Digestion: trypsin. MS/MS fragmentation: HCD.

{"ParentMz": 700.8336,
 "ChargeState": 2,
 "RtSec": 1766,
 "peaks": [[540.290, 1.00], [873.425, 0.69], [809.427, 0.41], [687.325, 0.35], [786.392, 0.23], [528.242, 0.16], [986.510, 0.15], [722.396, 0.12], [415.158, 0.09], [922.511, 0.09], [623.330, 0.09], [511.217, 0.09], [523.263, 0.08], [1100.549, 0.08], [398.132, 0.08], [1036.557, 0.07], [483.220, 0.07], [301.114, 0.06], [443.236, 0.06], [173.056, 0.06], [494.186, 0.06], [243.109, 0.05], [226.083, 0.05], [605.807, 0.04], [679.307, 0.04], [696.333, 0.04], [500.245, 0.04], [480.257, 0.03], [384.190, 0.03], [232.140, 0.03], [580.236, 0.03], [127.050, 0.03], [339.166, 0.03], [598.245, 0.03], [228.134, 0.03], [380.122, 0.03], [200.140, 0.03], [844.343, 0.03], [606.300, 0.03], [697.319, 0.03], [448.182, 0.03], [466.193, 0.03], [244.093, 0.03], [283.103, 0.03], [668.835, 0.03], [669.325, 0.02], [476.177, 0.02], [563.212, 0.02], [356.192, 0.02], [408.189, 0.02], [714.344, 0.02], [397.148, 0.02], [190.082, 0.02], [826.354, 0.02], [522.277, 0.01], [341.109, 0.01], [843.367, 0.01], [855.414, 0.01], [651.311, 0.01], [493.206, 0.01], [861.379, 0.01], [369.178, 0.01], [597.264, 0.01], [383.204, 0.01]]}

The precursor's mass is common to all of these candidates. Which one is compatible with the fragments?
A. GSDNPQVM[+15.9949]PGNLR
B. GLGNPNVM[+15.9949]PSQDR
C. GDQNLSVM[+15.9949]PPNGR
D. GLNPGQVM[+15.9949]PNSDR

GDQNLSVM[+15.9949]PPNGR, labeled C. How many b and y ions does each candidate match? 0 for A, 1 for B, 14 for C and 0 for D.

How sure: 99%
Explained peaks:
mz,ion
173.056,b2
200.140,int. NL-CO
228.134,int. NL
232.140,y2
243.109,int. QN
244.093,int. DQ
283.103,b3-H2O
301.114,b3
356.192,int. QNL
397.148,b4-H2O
398.132,b4-NH3
415.158,b4
443.236,y4
500.245,a5
511.217,b5-NH3
523.263,y5-NH3
528.242,b5
540.290,y5
597.264,b6-H2O
598.245,b6-NH3
605.807,y11-H2O^2
606.300,y11-NH3^2
623.330,y6-CH4SO
668.835,prec-CH4SO^2
687.325,y6
696.333,b7-H2O
697.319,b7-NH3
714.344,b7
722.396,y7-CH4SO
786.392,y7
809.427,y8-CH4SO
843.367,b8-H2O
844.343,b8-NH3
855.414,y8-H2O
861.379,b8
873.425,y8
922.511,y9-CH4SO
986.510,y9
1036.557,y10-CH4SO
1100.549,y10